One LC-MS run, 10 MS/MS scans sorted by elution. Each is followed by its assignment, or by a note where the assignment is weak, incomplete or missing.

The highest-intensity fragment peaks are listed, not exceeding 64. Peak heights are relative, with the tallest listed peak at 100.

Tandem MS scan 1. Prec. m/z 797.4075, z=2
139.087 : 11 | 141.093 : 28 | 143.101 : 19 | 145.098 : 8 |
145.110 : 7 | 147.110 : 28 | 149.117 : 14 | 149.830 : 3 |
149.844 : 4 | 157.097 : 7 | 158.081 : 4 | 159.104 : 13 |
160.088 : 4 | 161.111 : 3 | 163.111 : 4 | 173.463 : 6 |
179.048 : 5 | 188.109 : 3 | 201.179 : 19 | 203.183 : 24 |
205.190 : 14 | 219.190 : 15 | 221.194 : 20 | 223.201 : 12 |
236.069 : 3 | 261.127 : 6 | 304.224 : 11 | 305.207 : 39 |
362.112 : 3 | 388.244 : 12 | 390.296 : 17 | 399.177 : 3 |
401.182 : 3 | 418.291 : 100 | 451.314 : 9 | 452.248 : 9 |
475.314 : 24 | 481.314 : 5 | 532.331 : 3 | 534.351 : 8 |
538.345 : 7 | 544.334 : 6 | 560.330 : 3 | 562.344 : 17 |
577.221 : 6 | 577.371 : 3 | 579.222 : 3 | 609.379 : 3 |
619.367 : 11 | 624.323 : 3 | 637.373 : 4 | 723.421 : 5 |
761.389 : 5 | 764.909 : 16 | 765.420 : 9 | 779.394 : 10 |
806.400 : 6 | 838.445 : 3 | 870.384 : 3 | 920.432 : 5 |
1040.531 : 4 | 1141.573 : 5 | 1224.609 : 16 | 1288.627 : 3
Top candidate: (+304.21)-M(+15.99)TAMDNASK(+304.21) via the M+1 peak, 0.90
Peak labels:
305.21	tag ion
451.31	y1
452.25	b1
538.35	y2
560.33	b3-64
609.38	y3
624.32	b3
723.42	y4
764.91	parent-64(2+)
838.45	y5
870.38	b5
920.43	b6-64
1040.53	y7
1141.57	y8

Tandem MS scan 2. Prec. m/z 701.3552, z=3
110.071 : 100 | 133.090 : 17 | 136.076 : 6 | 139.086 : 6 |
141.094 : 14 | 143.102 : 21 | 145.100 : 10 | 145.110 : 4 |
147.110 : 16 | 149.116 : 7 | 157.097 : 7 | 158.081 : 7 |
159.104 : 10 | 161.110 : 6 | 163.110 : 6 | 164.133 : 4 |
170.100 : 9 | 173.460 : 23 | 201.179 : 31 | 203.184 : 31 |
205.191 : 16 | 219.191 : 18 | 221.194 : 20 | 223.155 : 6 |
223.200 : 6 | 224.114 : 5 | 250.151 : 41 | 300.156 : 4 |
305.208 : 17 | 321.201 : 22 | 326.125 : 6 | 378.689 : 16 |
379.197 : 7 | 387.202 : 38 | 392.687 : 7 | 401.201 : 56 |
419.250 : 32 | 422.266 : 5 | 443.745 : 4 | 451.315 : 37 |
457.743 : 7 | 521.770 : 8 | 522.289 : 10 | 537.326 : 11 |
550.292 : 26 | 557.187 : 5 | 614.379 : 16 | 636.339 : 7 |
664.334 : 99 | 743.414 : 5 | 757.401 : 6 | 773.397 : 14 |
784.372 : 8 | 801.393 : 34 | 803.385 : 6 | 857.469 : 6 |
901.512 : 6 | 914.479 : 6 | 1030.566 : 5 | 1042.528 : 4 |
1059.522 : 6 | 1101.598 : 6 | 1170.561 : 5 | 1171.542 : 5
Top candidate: (+304.21)-NMNHIQSDNEYK(+304.21) via the M+1 peak, 0.99
Peak labels:
110.07	imm H
136.08	imm Y
305.21	tag ion
392.69	b4-17(2+)
401.20	b4(2+)
419.25	b1
451.32	y1
457.74	b5(2+)
521.77	b6(2+)
550.29	b2
614.38	y2
636.34	a3
664.33	b3
743.41	y3
773.40	a4
784.37	b4-17
801.39	b4
857.47	y4
914.48	b5
1042.53	b6
1059.52	y6
1170.56	y7-17

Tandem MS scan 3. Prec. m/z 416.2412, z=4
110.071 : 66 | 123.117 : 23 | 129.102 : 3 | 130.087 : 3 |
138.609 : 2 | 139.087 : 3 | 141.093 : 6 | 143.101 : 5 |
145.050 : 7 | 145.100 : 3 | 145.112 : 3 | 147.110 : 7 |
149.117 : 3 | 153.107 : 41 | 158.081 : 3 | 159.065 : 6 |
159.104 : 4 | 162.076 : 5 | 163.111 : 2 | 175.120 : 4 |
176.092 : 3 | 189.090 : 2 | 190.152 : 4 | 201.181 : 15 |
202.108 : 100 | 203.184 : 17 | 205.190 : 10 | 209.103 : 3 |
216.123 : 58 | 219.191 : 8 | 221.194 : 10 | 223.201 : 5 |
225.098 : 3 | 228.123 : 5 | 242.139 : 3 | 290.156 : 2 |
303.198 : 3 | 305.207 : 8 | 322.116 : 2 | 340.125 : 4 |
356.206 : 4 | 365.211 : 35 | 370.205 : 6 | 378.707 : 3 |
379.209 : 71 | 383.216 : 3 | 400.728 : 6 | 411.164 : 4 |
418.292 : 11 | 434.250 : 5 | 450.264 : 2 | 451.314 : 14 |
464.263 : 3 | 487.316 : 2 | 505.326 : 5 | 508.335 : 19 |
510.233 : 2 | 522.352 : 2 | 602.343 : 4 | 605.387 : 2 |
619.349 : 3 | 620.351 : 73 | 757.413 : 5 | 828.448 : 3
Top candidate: (+304.21)-LSDHAVEPGK(+304.21) via the M+1 peak, 0.99
Peak labels:
110.07	imm H
303.20	y3(2+)
340.13	int. SDH
370.21	b4-18(2+)
379.21	b4(2+)
418.29	b1
451.31	y1
464.26	b6(2+)
487.32	b2-18
505.33	b2
508.34	y2
602.34	b3-18
605.39	y3
620.35	b3
757.41	b4
828.45	b5

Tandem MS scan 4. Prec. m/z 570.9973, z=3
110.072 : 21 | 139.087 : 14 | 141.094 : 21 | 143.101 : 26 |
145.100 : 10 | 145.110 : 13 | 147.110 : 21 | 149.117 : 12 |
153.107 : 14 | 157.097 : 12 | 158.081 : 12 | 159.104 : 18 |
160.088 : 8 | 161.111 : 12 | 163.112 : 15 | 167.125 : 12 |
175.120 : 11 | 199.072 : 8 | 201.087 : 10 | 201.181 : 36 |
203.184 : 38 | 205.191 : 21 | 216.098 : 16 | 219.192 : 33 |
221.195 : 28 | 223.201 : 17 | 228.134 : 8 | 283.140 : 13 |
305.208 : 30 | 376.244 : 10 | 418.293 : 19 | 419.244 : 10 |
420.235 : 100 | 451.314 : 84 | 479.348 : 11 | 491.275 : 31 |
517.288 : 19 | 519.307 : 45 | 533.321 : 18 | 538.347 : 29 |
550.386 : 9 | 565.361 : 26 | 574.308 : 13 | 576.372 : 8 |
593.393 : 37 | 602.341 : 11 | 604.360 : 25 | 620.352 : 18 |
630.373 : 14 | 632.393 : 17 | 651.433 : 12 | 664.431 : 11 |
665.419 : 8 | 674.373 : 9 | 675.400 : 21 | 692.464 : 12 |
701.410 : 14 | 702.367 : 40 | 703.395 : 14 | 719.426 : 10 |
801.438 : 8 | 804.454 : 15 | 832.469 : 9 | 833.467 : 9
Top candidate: (+304.21)-DPGQVQELSK(+304.21) via the M+2 peak, 0.99
Peak labels:
283.14	int. PGQ
305.21	tag ion
420.24	b1
451.31	y1
517.29	b2
538.35	y2
574.31	b3
651.43	y3
674.37	a4
702.37	b4
801.44	b5

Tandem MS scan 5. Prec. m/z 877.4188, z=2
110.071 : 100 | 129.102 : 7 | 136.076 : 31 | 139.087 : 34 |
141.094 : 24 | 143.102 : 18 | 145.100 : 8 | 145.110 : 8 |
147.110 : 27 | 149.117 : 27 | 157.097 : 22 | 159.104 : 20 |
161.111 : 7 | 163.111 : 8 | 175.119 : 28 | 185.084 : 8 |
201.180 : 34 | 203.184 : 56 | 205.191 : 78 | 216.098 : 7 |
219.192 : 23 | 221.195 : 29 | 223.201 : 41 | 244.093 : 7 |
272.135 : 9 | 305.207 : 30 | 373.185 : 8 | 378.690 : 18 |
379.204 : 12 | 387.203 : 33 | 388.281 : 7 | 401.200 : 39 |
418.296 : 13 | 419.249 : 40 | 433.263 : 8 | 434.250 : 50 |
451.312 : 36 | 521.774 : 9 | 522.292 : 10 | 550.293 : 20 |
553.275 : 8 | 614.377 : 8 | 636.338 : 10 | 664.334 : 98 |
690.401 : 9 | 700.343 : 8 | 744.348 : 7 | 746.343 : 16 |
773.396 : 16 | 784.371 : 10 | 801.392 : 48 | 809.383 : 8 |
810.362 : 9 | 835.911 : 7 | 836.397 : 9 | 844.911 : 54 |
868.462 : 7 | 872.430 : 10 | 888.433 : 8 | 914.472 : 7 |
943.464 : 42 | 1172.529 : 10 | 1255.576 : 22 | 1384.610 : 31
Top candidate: (+304.21)-EM(+15.99)NDAATFYTNR via the M+1 peak, 0.90
Peak labels:
136.08	imm Y
175.12	y1
272.14	y2-17
373.19	y3-17
401.20	y6(2+)
553.28	y4
700.34	y5
784.37	y6-17
801.39	y6
810.36	b4
844.91	parent-64(2+)
872.43	y7
888.43	b6-64
943.46	y8
1172.53	y10
1255.58	y11-64

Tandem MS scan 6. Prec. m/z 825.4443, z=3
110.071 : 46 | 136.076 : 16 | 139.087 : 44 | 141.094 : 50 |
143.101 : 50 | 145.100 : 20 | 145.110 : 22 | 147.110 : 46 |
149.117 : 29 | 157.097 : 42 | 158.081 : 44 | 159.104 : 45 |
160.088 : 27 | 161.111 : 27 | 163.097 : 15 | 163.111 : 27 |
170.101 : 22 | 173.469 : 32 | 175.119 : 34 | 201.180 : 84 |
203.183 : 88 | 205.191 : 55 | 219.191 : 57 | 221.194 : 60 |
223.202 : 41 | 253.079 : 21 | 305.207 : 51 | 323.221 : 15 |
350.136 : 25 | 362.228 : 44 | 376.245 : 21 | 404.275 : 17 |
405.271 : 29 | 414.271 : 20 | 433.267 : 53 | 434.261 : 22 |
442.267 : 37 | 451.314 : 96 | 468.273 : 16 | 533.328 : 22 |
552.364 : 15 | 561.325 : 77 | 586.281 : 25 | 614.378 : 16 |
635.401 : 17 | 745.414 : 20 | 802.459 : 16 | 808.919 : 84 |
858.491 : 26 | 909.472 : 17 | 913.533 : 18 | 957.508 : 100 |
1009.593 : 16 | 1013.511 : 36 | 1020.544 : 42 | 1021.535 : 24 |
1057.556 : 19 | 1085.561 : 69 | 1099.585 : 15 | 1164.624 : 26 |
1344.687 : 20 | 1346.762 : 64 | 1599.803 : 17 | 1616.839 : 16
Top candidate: (+304.21)-GAQPSIPAAD(-18.01)GSVPVVRPC(+57.02)PGR, 0.20 / (+304.21)-GAQPSIPAADGS(-18.01)VPVVRPC(+57.02)PGR, 0.15 / something else, 0.65
The doubt is over which residue is modified.
Peak labels, assuming the first:
175.12	y1
362.23	b1
405.27	a2
433.27	b2
533.33	a3
561.33	b3
586.28	y5
745.41	b5
808.92	y16(2+)
858.49	b6
957.51	y19(2+)
1020.54	y9-17
1021.54	y20(2+)
1599.80	y16-17
1616.84	y16

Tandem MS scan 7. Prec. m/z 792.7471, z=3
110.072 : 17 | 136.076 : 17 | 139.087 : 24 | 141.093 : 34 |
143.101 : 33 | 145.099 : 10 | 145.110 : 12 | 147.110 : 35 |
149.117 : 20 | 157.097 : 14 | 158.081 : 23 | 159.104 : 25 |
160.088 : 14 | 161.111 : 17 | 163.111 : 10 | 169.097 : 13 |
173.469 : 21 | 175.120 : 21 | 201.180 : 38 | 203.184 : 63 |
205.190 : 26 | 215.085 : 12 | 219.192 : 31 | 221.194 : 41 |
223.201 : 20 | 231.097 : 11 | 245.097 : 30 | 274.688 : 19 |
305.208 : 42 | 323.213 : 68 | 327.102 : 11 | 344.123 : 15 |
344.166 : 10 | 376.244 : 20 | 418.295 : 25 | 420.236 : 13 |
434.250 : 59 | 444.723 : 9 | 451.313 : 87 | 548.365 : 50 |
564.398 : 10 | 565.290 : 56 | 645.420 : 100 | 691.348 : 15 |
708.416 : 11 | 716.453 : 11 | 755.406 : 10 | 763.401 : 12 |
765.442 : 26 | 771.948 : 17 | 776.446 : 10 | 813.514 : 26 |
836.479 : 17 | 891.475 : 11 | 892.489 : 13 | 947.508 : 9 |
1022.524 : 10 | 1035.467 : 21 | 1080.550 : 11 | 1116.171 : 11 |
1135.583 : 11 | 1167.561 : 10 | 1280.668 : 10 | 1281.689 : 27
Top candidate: (+304.21)-EMPEPM(+15.99)VATEQPAPPK(+304.21), 0.90
Termini: one end was not made by the enzyme
Peak labels:
274.69	y2(2+)
305.21	tag ion
323.21	y3(2+)
434.25	b1
451.31	y1
548.37	y2
565.29	b2
645.42	y3
716.45	y4
813.51	y5
1035.47	b6

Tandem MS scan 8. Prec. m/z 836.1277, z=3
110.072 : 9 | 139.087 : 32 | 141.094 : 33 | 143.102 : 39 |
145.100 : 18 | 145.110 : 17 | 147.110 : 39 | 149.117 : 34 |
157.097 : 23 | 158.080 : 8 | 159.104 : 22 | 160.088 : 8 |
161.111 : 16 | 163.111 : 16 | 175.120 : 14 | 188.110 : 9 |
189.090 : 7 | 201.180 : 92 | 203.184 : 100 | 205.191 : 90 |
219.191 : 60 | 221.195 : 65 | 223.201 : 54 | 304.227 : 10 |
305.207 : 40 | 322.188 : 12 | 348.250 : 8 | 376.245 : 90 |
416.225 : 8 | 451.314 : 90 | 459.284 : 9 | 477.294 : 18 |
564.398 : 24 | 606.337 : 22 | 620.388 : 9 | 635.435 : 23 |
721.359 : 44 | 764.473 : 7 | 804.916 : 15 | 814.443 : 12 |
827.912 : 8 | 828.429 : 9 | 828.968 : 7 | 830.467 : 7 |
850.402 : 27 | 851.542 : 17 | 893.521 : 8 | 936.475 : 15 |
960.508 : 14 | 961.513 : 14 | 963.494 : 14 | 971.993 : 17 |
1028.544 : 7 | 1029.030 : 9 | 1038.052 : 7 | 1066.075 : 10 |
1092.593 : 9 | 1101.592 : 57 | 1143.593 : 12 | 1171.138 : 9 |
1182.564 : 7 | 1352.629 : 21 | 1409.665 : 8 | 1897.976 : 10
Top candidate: (+304.21)-ATEDELD(-18.01)K(+304.21)YSEALK(+304.21), 0.65 / (+304.21)-ATEDELDK(+304.21)YS(-18.01)EALK(+304.21), 0.20 / something else, 0.15
The doubt is over which residue is modified.
Peak labels, assuming the first:
348.25	a1
376.25	b1
451.31	y1
459.28	b2-18
477.29	b2
564.40	y2
606.34	b3
635.44	y3
721.36	b4
764.47	y4
828.43	b9(2+)
830.47	parent-17(3+)
850.40	b5
893.52	y10(2+)
936.48	b11(2+)
963.49	b6
971.99	b12(2+)
1028.54	b13(2+)
1066.08	y13(2+)

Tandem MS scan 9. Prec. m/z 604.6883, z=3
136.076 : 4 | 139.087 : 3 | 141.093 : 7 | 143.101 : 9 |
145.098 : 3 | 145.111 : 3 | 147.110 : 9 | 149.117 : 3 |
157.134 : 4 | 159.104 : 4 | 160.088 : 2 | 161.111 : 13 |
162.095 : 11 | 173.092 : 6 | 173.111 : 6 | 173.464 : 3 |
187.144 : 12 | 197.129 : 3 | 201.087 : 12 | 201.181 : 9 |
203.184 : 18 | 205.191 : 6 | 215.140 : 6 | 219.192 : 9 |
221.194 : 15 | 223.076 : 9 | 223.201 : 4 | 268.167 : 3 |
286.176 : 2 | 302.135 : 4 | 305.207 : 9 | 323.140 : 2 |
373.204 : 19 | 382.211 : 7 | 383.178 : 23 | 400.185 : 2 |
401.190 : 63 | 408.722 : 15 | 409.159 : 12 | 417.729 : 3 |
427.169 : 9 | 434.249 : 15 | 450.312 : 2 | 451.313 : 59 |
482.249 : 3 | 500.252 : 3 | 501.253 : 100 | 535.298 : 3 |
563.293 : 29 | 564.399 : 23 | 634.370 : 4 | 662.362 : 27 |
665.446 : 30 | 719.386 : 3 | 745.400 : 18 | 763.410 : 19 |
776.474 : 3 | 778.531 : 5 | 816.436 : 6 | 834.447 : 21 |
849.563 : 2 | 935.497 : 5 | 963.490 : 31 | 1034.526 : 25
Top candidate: (+304.21)-EEVTAEAITLK(+304.21), 0.99
Termini: one end was not made by the enzyme
Peak labels:
286.18	int. AIT
302.14	int. TAE
434.25	b1
451.31	y1
535.30	a2
563.29	b2
564.40	y2
634.37	a3
662.36	b3
665.45	y3
745.40	b4-18
763.41	b4
778.53	y4
816.44	b5-18
834.45	b5
849.56	y5
935.50	a6
963.49	b6
1034.53	b7

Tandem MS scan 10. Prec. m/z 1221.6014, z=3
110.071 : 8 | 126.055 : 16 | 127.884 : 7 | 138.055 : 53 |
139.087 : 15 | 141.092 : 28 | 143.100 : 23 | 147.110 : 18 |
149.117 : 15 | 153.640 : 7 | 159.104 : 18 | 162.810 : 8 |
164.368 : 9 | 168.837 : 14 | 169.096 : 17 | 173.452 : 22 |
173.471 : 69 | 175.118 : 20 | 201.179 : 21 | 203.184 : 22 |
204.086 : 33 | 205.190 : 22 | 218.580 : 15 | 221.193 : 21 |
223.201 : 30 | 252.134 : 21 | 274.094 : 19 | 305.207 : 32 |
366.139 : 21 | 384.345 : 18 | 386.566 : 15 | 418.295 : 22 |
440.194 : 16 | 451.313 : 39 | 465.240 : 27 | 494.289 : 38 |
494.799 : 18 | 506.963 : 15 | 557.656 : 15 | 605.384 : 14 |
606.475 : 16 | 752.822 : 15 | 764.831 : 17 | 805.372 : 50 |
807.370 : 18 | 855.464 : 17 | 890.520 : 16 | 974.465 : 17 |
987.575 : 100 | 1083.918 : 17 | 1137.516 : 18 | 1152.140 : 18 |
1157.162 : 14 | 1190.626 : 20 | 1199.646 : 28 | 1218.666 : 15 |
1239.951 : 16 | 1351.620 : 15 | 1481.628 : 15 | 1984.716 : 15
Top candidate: (+304.21)-C(+57.02)GPGEPAYVDEPVNM(+15.99)SAPATVPDPPENVK(+304.21) via the M+1 peak, 0.25 / (+304.21)-C(+57.02)GPGEP(+15.99)AYVDEPVNMSAPATVPDPPENVK(+304.21) via the M+1 peak, 0.10 / (+304.21)-C(+57.02)GPGEPAYVDEP(+15.99)VNMSAPATVPDPPENVK(+304.21) via the M+1 peak, 0.10 / (+304.21)-C(+57.02)GPGEPAYVDEPVNMSAP(+15.99)ATVPDPPENVK(+304.21) via the M+1 peak, 0.10 / something else, 0.45
The doubt is over which residue is modified.
Peak labels, assuming the first:
451.31	y1
465.24	b1
494.29	y6(2+)
805.37	b5
890.52	y5
987.58	y6
1199.65	y8

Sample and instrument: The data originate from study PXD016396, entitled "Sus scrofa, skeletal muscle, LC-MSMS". Sample: Sus scrofa domesticus. Weaned piglets were fed a control diet (1.31% lysine), a lysine-deficient diet (0.83%), or a lysine-deficient diet followed by rescue with the control level, to test whether satellite cells and the mTORC1 pathway mediate lysine-driven muscle growth. Longissimus dorsi muscle from day 28 was analysed by 8-plex iTRAQ proteomics, with the three diet groups multiplexed in each run. Proteins were digested with trypsin. For these measurements the instrument was Orbitrap Fusion and fragmentation was done by HCD.